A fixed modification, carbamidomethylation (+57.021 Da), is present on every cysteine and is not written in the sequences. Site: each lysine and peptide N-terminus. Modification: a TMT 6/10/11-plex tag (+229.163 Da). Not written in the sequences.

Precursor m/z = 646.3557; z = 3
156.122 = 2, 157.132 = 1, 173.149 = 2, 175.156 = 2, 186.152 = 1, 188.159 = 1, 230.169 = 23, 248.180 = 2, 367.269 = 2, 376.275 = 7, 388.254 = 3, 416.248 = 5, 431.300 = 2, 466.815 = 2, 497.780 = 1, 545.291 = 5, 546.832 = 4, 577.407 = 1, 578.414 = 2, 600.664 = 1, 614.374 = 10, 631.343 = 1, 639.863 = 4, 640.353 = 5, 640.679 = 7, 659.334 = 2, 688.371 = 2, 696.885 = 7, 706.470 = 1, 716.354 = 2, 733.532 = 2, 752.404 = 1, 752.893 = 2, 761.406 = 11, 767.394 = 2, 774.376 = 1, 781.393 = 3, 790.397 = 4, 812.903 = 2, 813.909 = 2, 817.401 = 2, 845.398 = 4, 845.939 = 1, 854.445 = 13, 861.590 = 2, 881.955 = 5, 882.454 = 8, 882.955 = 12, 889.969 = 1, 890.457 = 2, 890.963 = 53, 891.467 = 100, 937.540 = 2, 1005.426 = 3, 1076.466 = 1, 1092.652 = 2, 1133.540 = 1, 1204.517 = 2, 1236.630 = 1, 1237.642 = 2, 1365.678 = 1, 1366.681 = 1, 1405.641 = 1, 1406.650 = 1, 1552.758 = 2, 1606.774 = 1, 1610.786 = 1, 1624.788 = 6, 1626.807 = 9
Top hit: WENGECAQKK
Assignment confidence: confident
Competing matches: none in contention
Chemical formula: C76[13C]12H140N19[15N]3O24S
Monoisotopic mass: 1936.0445 Da
Precursor mass error: +0.4 ppm
Matched intensity: 30%
Protein: Beta-lactoglobulin (LGB, P02754)
Protein's organism: Bos taurus
Order taken from the database: none
Peaks accounted for: [(230.169, "tag ion"), (367.269, "y2++"), (376.275, "y1"), (388.254, "a1"), (416.248, "b1"), (431.300, "y3++"), (466.815, "y4++"), (545.291, "b2"), (546.832, "y5++"), (631.343, "a3"), (639.863, "y7++"), (640.353, "prec-H2O+++"), (640.679, "prec-NH3+++"), (659.334, "b3"), (688.371, "y8-NH3++"), (696.885, "y8++"), (716.354, "b4"), (733.532, "y2"), (752.404, "y9-H2O++"), (752.893, "y9-NH3++"), (761.406, "y9++"), (781.393, "b9++"), (817.401, "a5"), (845.398, "b5"), (861.590, "y3"), (1005.426, "b6"), (1076.466, "b7"), (1092.652, "y5"), (1204.517, "b8")]

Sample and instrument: Sampled organism(s): Felis catus. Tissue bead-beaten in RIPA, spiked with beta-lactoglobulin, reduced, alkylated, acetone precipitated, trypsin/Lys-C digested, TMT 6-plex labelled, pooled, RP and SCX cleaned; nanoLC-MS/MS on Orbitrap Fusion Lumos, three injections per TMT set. The sample: material: kidney cortex. Protein cleavage by trypsin. Spectrometer: Orbitrap Fusion Lumos.